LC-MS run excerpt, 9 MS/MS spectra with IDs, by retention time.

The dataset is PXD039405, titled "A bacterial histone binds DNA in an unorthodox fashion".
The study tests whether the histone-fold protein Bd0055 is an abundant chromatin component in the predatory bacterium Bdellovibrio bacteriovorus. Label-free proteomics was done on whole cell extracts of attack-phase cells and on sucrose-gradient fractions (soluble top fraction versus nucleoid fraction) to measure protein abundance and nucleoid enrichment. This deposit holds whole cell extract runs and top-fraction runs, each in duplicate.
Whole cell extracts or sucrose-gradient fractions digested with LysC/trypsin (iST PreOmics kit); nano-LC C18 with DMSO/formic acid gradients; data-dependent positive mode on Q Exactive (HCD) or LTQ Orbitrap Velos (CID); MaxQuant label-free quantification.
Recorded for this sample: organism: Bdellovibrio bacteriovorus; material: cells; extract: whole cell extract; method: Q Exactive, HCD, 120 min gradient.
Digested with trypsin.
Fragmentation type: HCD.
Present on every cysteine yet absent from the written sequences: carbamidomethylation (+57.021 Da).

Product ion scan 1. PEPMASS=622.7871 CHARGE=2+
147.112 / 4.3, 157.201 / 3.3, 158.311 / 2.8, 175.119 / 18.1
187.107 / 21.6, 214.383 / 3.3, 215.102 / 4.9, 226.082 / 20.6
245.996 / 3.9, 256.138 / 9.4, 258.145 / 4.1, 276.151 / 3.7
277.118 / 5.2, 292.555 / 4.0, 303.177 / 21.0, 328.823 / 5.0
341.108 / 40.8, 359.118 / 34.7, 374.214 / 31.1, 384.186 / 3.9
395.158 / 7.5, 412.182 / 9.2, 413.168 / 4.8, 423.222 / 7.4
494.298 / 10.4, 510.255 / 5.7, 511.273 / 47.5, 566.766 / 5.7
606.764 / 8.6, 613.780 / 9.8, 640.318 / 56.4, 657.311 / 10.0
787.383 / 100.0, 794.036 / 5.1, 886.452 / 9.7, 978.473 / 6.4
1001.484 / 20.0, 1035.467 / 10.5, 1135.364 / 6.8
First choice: ENDVFEHAGAR
Assignment confidence: 99%
Backbone bonds with an ion: 8 of 10; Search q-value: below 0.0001
Matched peaks: 175.12 y1, 303.18 y3, 374.21 y4, 511.27 y5, 256.14 y5(2+), 640.32 y6, 787.38 y7, 886.45 y8, 1001.48 y9, 359.12 b3, 226.08 b2-18, 341.11 b3-18, 613.78 precursor-18(2+), 187.11 internal DV-28, 215.10 internal DV, 277.12 internal FE

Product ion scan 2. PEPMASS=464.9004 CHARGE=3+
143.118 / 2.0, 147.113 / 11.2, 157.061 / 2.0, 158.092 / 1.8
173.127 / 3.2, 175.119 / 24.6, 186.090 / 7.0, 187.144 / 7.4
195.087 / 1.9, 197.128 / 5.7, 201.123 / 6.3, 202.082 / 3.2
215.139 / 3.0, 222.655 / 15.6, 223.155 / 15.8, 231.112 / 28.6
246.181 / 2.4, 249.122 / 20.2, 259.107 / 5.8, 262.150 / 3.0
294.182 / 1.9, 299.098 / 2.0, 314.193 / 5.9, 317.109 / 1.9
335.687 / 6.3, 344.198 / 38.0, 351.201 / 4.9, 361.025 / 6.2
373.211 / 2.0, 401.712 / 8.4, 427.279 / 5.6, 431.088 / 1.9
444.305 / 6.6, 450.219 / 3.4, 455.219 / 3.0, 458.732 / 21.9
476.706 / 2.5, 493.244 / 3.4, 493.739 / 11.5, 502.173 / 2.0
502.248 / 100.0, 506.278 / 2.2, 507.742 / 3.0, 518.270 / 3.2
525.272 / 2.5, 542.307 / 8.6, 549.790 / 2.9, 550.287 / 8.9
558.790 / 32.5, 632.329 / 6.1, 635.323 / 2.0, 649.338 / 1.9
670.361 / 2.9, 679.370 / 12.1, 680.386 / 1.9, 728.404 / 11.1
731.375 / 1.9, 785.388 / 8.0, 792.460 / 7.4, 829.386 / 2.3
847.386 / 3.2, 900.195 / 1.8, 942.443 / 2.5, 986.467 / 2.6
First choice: EFLSNDQDIRR
Assignment confidence: 99%
Backbone bonds with an ion: 8 of 10; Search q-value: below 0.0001
Matched peaks: 175.12 y1, 444.31 y3, 222.66 y3(2+), 344.20 y5(2+), 401.71 y6(2+), 458.73 y7(2+), 502.25 y8(2+), 558.79 y9(2+), 632.33 y10(2+), 158.09 y1-17, 314.19 y2-17, 427.28 y3-17, 542.31 y4-17, 670.36 y5-17, 335.69 y5-17(2+), 785.39 y6-17, 450.22 y7-17(2+), 986.47 y8-17, 493.24 y8-18(2+), 493.74 y8-17(2+), 549.79 y9-18(2+), 259.11 b2-18, 249.12 a2, 173.13 internal LS-28, 201.12 internal LS, 202.08 internal SN, 299.10 internal SND-18, 317.11 internal SND

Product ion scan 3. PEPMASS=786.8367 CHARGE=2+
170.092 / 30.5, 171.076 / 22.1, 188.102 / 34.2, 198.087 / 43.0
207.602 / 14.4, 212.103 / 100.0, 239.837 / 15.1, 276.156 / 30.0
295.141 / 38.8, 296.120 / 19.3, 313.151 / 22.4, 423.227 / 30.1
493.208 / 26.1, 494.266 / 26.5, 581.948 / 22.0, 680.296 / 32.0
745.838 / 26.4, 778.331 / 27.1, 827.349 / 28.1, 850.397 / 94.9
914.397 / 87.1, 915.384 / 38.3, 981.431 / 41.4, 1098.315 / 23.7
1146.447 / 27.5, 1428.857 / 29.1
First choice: QSPNTMSDM[+15.9949]AAFEK
Assignment confidence: 90%
Backbone bonds with an ion: 5 of 13; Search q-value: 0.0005
Matched peaks: 276.16 y2, 423.23 y3, 494.27 y4, 914.40 y8, 313.15 b3, 850.40 y8-64, 198.09 b2-18, 295.14 b3-18, 296.12 b3-17, 188.10 a2, 778.33 precursor-17(2+), 212.10 internal PN

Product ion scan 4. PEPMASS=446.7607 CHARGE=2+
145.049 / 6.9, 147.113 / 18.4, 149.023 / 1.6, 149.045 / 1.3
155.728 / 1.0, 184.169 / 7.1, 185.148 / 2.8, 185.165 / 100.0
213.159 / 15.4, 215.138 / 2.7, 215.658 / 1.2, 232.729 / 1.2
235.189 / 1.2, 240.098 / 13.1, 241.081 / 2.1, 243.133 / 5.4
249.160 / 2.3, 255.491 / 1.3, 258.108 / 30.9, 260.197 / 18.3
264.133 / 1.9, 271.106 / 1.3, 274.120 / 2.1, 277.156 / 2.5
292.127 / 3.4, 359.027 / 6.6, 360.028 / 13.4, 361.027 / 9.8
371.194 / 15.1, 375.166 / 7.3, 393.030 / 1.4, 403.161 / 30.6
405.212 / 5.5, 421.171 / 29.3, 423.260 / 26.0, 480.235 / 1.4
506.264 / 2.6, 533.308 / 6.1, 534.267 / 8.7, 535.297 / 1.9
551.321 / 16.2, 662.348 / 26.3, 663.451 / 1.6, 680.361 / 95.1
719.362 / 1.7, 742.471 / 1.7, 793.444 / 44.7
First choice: VIEQYLK
Assignment confidence: 99%
Backbone bonds with an ion: 6 of 6; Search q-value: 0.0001
Matched peaks: 147.11 y1, 260.20 y2, 423.26 y3, 551.32 y4, 680.36 y5, 793.44 y6, 213.16 b2, 533.31 y4-18, 662.35 y5-18, 185.17 a2, 215.14 internal IE-28, 240.10 internal EQ-18, 243.13 internal IE, 249.16 internal YL-28, 258.11 internal EQ, 264.13 internal QY-28, 277.16 internal YL, 292.13 internal QY, 371.19 internal IEQ, 403.16 internal EQY-18, 405.21 internal QYL, 421.17 internal EQY

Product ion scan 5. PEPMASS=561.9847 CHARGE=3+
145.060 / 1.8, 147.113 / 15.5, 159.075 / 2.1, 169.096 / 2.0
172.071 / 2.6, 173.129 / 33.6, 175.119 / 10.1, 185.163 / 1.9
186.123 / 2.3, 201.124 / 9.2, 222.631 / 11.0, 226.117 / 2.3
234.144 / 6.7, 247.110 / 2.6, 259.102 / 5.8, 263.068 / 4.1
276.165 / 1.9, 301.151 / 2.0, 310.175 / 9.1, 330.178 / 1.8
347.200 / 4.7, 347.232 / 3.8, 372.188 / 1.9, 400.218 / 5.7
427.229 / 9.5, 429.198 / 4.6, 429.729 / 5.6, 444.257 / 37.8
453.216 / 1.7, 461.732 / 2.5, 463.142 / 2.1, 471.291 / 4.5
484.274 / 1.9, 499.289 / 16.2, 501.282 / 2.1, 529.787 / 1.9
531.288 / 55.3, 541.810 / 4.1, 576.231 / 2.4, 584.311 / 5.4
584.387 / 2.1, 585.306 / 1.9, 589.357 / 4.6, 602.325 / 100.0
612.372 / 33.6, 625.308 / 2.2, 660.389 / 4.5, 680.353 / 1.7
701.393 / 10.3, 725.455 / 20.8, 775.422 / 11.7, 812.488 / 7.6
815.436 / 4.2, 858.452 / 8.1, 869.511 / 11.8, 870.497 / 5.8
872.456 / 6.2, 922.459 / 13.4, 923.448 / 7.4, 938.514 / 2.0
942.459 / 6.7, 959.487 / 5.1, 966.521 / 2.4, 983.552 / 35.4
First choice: KGDVVILSGNVASPATR
Assignment confidence: 99%
Backbone bonds with an ion: 15 of 16; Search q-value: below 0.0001
Matched peaks: 175.12 y1, 276.17 y2, 347.20 y3, 444.26 y4, 222.63 y4(2+), 531.29 y5, 602.33 y6, 701.39 y7, 815.44 y8, 872.46 y9, 959.49 y10, 186.12 b2, 301.15 b3, 400.22 b4, 499.29 b5, 612.37 b6, 725.46 b7, 812.49 b8, 869.51 b9, 983.55 b10, 541.81 b11(2+), 330.18 y3-17, 427.23 y4-17, 584.31 y6-18, 942.46 y10-17, 169.10 b2-17, 966.52 b10-17, 471.29 a5, 145.06 internal SG, 159.08 internal AS, 172.07 internal GN, 173.13 internal LS-28, 201.12 internal LS, 259.10 internal SGN, 372.19 internal LSGN

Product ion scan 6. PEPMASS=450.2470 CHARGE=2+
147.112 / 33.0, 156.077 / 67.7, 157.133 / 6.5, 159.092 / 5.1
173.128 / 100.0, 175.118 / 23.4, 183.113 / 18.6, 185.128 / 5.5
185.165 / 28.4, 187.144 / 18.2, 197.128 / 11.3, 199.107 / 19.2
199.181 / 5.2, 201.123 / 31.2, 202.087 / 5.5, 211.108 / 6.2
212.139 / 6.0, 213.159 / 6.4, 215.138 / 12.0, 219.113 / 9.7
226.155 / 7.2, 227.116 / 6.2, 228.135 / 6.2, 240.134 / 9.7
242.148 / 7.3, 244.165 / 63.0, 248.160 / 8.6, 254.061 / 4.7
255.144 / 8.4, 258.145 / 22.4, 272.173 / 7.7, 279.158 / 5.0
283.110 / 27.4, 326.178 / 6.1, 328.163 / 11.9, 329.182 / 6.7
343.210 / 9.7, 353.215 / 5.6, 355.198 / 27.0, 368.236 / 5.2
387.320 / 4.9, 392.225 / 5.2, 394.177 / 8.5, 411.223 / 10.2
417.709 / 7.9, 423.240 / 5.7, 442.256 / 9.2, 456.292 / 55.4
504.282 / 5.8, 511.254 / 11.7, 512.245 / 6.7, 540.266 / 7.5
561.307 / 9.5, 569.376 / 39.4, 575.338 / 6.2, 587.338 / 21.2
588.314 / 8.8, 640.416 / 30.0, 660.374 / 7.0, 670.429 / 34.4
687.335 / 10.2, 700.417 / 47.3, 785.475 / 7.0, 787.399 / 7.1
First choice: LVFEYTK
Assignment confidence: 90%
Backbone bonds with an ion: 5 of 6; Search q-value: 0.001
Matched peaks: 147.11 y1, 248.16 y2, 411.22 y3, 540.27 y4, 687.34 y5, 213.16 b2, 185.17 a2

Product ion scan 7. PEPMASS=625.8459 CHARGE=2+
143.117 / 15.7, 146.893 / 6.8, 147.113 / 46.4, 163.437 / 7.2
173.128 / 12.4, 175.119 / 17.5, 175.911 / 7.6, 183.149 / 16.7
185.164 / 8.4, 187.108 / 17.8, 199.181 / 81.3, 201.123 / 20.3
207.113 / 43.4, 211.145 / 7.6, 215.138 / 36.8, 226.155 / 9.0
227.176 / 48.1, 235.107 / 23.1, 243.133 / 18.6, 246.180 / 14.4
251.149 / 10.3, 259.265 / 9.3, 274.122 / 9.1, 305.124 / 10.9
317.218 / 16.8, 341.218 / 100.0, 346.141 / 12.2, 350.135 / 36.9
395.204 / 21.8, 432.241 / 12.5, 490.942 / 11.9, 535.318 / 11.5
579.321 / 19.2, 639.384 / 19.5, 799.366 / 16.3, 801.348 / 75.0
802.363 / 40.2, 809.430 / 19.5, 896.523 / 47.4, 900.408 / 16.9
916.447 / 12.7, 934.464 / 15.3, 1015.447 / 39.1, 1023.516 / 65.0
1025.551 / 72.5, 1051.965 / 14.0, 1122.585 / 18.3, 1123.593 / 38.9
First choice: KVDVMVFDAVK
Assignment confidence: 99%
Backbone bonds with an ion: 8 of 10; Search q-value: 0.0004
Matched peaks: 147.11 y1, 246.18 y2, 317.22 y3, 432.24 y4, 579.32 y5, 809.43 y7, 1023.52 y9, 1122.59 y10, 934.46 b8, 211.15 b2-17, 916.45 b8-18

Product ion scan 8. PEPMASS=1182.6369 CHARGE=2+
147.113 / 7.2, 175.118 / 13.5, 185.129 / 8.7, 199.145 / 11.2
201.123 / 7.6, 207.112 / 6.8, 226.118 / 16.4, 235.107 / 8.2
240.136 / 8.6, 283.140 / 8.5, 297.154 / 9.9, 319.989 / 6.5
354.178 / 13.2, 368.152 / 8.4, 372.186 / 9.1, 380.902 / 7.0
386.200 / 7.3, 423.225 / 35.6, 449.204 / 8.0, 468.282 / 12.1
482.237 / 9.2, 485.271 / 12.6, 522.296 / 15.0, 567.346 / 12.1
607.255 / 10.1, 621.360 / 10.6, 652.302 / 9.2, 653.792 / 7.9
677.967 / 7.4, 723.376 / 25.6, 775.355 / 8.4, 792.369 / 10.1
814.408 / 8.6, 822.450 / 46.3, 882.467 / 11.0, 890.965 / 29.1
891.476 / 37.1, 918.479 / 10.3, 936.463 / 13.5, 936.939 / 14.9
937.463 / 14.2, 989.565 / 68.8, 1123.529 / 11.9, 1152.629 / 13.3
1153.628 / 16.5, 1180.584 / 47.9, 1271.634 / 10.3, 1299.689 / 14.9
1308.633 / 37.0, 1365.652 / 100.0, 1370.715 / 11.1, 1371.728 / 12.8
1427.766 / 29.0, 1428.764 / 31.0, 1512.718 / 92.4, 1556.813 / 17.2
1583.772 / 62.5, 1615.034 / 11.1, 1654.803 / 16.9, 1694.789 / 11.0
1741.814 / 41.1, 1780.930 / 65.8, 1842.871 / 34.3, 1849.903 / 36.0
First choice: VVLGGSAPQGAGAFYPATVVVFEK
Assignment confidence: 90%
Backbone bonds with an ion: 11 of 23; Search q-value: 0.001
Matched peaks: 147.11 y1, 423.23 y3, 522.30 y4, 621.36 y5, 989.57 y9, 1152.63 y10, 1299.69 y11, 1370.72 y12, 1427.77 y13, 1780.93 y17, 890.97 y17(2+), 199.15 b2, 882.47 y17-17(2+), 283.14 internal PQG, 297.15 internal APQ, 354.18 internal APQG, 468.28 internal PATVV, 482.24 internal PQGAGA, 567.35 internal PATVVV, 1153.63 y10+i, 1371.73 y12+i, 1428.76 y13+i

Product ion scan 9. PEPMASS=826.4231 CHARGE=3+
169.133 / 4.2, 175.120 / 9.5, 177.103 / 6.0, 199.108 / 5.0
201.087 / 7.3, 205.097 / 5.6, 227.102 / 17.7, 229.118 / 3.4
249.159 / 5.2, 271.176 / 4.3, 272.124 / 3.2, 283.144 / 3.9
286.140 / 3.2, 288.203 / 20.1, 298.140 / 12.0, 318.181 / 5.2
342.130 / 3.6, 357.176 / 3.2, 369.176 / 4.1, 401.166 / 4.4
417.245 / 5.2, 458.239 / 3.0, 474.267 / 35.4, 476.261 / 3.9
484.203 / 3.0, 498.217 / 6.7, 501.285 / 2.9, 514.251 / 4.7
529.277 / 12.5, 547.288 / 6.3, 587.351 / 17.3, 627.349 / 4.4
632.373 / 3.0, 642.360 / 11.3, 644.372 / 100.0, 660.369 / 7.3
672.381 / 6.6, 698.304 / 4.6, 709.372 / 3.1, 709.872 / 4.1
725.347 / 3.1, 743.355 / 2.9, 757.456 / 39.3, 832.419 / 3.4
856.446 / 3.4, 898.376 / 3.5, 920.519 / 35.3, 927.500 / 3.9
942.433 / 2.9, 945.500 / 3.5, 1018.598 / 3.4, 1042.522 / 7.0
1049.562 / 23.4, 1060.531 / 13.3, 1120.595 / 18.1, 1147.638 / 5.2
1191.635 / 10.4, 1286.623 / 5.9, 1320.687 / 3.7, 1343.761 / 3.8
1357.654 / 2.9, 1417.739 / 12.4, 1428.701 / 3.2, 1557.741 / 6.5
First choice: GFLGTALGDLDPEAAEYLGLGELR
Assignment confidence: 99%
Backbone bonds with an ion: 19 of 23; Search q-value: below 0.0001
Matched peaks: 175.12 y1, 288.20 y2, 417.25 y3, 474.27 y4, 587.35 y5, 644.37 y6, 757.46 y7, 920.52 y8, 1049.56 y9, 1120.60 y10, 1191.64 y11, 1320.69 y12, 1417.74 y13, 709.37 y13(2+), 205.10 b2, 318.18 b3, 547.29 b6, 660.37 b7, 832.42 b9, 945.50 b10, 1060.53 b11, 1286.62 b13, 1357.65 b14, 1428.70 b15, 1557.74 b16, 271.18 y2-17, 627.35 y6-17, 458.24 b5-18, 529.28 b6-18, 642.36 b7-18, 927.50 b10-18, 1042.52 b11-18, 177.10 a2, 632.37 a7, 199.11 internal PE-28, 201.09 internal EA, 227.10 internal PE, 229.12 internal DL, 272.12 internal EAA, 286.14 internal LGD, 298.14 internal PEA, 342.13 internal DPE, 357.18 internal ALGD, 369.18 internal PEAA, 401.17 internal GDLD, 498.22 internal PEAAE, 709.87 y13(2+)+i